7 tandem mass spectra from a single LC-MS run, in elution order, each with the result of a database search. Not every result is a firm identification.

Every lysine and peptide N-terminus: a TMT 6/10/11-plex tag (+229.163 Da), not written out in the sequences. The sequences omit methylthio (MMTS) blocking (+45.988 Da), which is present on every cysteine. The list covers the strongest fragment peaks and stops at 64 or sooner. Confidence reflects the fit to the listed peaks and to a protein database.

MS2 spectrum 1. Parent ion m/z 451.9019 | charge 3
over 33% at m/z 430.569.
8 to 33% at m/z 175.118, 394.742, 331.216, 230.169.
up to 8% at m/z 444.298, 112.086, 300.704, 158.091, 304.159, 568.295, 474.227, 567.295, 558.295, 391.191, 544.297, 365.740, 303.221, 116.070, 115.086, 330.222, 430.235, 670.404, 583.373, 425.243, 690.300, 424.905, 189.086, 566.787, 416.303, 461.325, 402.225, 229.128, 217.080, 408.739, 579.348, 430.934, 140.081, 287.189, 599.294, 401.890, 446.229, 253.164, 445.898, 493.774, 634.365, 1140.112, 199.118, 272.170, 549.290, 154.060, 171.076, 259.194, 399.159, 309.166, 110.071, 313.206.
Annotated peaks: 175.118 [y1], 304.159 [y2], 391.191 [y3], 331.216 [b1], 444.298 [b2], 300.704 [b3^2+], 408.739 [b5^2+], 158.091 [y1-NH3], 474.227 [y4-CH4SO], 690.300 [y6-CH4SO], 583.373 [b3-NH3], 670.404 [b4-NH3], 303.221 [a1], 416.303 [a2], 430.569 [p-CH4SO^3+], 445.898 [p-H2O^3+], 446.229 [p-NH3^3+], 112.086 [imm R-NH3], 230.169 [cleaved tag]
Peptide call: TLRSEM(+15.99)SER
Certainty: fairly high, 95%
Modifications: oxidation on M6 | Calculated monoisotopic mass: 1352.6921 Da | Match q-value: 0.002 | Residues whose order the peaks leave open: S4-E5

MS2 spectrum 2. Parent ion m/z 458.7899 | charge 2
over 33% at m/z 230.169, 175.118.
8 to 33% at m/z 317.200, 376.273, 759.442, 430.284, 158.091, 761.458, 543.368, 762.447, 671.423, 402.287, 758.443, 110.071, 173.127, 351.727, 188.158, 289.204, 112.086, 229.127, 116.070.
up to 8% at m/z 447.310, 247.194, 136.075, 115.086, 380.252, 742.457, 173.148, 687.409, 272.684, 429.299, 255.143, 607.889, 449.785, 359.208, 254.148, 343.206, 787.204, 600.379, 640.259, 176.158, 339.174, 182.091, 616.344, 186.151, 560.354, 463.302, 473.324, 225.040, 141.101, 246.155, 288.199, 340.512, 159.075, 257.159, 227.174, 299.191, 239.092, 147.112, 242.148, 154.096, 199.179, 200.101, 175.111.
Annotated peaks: 175.118 [y1], 246.155 [y2], 600.379 [y6], 317.200 [b1], 430.284 [b2], 543.368 [b3], 671.423 [b5], 742.457 [b6], 158.091 [y1-NH3], 229.127 [y2-NH3], 289.204 [a1], 402.287 [a2], 449.785 [p-H2O^2+], 200.101 [int(GAA)], 242.148 [int(IGA)], 112.086 [imm R-NH3], 230.169 [cleaved tag]
Peptide call: SLIGAAR
Certainty: very low, 25%
Not ruled out: SLLGAAR (very low, 25%)
The I/L forms fit the peaks equally well.

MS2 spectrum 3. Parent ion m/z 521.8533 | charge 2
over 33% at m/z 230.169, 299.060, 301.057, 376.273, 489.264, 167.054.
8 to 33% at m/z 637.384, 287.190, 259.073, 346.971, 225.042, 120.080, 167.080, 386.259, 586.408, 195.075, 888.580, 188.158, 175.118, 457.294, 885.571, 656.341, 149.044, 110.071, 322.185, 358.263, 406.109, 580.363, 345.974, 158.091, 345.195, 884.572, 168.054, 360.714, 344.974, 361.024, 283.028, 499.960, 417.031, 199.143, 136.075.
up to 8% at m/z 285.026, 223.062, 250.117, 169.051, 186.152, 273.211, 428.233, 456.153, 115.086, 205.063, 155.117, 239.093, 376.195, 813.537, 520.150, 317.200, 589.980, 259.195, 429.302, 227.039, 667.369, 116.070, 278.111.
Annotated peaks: -
Peptide call: no peptide assigned

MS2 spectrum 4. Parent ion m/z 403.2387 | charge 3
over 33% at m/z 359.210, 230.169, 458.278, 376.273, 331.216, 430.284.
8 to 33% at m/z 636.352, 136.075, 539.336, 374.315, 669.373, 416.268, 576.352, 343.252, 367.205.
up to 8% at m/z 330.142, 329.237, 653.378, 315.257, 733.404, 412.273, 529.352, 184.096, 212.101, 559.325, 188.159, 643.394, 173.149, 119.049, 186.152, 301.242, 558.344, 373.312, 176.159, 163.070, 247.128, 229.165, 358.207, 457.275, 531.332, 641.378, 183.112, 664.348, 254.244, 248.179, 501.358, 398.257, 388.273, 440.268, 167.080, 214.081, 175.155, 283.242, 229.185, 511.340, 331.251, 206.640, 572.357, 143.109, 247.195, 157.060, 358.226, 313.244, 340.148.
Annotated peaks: -
Peptide call: none found

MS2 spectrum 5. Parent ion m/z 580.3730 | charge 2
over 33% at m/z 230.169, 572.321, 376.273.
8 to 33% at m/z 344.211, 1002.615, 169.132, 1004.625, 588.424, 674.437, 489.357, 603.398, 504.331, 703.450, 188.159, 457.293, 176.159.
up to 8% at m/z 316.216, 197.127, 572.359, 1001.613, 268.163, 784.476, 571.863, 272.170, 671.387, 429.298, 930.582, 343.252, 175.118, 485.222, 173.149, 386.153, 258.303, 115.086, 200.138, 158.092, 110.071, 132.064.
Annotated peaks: -
Peptide call: not identified

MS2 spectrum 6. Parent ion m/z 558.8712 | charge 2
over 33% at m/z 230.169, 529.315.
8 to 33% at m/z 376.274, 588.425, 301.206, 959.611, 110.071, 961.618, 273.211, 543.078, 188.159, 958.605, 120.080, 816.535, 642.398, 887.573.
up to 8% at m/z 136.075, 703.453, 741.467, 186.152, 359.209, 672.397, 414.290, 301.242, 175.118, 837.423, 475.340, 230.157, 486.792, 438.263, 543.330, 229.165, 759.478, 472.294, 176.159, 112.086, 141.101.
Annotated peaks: -
Peptide call: no peptide assigned

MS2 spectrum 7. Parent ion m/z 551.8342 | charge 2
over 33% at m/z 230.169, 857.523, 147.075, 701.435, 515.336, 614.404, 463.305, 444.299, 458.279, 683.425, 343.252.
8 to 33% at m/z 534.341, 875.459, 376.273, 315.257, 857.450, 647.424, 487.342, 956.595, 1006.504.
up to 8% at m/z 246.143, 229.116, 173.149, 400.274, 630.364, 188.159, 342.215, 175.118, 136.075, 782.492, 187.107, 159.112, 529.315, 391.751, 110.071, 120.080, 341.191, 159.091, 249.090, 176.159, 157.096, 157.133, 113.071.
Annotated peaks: -
Peptide call: none found

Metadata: Species in the dataset: Mus musculus and Rattus norvegicus. Proteins were digested with trypsin. For these measurements the instrument was Q Exactive HF.